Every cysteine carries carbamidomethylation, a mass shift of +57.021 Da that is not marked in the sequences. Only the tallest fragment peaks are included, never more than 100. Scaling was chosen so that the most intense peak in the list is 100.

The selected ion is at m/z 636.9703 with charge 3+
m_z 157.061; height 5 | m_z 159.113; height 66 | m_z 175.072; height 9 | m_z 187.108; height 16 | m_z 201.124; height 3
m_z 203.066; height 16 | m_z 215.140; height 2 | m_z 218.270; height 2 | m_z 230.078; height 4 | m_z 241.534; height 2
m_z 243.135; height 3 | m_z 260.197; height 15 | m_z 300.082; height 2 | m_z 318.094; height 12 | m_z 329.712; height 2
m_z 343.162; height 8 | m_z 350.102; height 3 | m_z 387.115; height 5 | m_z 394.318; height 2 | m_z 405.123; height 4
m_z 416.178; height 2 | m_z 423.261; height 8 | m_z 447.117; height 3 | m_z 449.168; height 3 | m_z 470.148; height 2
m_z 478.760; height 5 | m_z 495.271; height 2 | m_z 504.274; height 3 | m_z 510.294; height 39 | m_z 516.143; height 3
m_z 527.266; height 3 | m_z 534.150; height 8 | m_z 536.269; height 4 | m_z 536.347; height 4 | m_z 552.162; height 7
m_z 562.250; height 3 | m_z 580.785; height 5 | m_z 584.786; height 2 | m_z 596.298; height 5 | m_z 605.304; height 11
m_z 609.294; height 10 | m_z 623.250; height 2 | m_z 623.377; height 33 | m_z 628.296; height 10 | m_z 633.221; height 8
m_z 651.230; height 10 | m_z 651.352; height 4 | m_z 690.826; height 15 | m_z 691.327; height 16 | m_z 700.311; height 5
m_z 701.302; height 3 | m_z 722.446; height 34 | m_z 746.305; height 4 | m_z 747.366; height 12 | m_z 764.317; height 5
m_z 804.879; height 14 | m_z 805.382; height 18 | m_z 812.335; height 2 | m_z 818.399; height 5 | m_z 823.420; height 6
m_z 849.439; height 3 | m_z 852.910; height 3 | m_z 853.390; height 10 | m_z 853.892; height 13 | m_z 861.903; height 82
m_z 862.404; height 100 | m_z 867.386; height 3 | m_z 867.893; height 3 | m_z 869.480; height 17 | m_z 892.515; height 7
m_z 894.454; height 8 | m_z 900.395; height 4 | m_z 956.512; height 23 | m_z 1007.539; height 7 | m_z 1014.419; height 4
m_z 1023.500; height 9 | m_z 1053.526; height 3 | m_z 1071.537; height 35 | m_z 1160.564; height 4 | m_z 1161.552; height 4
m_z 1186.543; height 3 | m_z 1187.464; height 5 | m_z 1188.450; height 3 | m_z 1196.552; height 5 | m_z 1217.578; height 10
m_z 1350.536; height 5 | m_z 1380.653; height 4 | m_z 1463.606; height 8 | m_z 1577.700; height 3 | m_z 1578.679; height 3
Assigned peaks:
y2 +IK 260.197
y4 +YL 536.347
y7 +GDD 823.420
y8 +A 894.454
y9 +E 1023.500
y10 +H 1160.564
y10++ 580.785
y11 +G 1217.578
y11++ 609.294
y12 +Y 1380.653
y12++ 690.826
y13++ +L 747.366
y14++ +D 804.879
y15++ +N 861.903
b2 +SV 187.108
b4 +ND 416.178
y15-NH3++ 853.390
a2 159.113
int(NDL) 343.162
y12++ 13C 691.327
y14++ 13C 805.382
y15-NH3++ 13C 853.892
y15++ 13C 862.404
Possible sequences:
1. SVNDLYGHEAGDDYLIK (very strong, 98%)
Theoretical neutral mass: 1907.8901 Da
Backbone bonds with an ion: 11 of 16
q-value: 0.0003
Source protein: Response regulator PleD (pleD, A0A0D8FRH8)
Position in protein: 208-224
Species: Ferrimicrobium acidiphilum
Neutral mass: 1907.889 Da
Order taken from the database: S1-V2, G11-D13, Y14-L15, I16-K17

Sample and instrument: This sample is of Ferrimicrobium acidiphilum DSM 19497 origin. Experimental condition: strain: DSM 19497; material: cells. Proteins were cut into peptides with trypsin. Instrument = Orbitrap Fusion; fragmentation = HCD.